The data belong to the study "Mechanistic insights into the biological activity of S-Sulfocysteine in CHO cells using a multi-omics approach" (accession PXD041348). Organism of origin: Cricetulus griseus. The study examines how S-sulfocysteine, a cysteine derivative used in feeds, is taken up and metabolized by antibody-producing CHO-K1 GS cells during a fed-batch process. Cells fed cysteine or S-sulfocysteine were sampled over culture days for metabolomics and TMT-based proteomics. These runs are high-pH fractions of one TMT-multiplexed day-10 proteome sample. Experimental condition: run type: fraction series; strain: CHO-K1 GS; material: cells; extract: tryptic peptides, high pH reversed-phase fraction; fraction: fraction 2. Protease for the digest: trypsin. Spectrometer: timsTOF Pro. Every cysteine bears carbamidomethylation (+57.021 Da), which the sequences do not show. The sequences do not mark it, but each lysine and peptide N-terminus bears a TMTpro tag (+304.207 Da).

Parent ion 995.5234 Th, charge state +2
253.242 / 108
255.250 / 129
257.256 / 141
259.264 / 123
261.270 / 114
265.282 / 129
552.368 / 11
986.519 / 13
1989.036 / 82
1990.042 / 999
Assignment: QCSDSAATEALTK
Posterior probability: 0.60
Neutral mass: 1989.032 Da
Interpreted peaks:
- 552.368: y(2)
- 986.519: p-H2O 2+
- 1990.042: p